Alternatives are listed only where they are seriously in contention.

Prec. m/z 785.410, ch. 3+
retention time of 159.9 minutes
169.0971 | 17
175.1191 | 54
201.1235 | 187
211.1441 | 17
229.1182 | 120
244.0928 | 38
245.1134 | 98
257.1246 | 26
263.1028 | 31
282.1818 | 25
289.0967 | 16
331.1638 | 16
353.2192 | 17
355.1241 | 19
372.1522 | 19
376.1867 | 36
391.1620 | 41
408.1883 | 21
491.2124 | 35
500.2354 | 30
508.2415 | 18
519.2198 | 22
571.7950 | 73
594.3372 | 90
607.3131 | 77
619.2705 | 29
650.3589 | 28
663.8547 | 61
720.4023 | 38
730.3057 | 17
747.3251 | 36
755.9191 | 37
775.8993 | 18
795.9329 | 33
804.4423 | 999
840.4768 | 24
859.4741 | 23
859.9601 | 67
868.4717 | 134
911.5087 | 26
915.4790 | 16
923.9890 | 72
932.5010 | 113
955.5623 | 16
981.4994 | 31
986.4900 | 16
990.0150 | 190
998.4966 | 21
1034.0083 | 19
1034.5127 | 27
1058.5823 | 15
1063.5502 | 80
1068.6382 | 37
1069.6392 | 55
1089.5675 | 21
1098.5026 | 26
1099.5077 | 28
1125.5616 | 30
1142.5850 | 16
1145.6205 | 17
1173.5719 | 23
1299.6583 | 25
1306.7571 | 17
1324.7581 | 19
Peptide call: DLFDQQPALIAPGGNAYTHR(me)R (75%) / something unlisted (25%)
Measured neutral mass: 2353.208 Da
Fragment matches:
169.10  internal-PA
175.12  y1+
201.12  a2+
229.12  b2+
244.09  internal-DQ
257.12  internal-QQ
263.10  internal-FD
282.18  internal-PAL
372.15  internal-DQQ
376.19  b3+
391.16  internal-FDQ
491.21  b4+
519.22  internal-FDQQ
571.80  y10++
607.31  y11++
619.27  b5+
663.85  y12++
720.40  y13++
730.31  b6-NH3+
747.33  b6+
755.92  y14++
795.93  y15-NH3++
804.44  y15++
859.47  y16-H2O++
859.96  y16-NH3++
868.47  y16++
923.99  y17-NH3++
932.50  y17++
981.50  y18-NH3++
990.02  y18++
1063.55  y19++
1125.56  y10-NH3+
1142.59  y10+

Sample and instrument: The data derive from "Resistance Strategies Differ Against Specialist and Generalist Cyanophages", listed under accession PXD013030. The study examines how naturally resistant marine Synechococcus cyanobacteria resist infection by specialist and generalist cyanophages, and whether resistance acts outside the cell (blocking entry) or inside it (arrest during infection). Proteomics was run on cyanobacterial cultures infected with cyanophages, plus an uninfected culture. The sample: organism: Synechococcus; treatment: cyanophage infection. Enzymatic digestion was performed using trypsin. Precursors were fragmented using HCD; instrument: Q Exactive.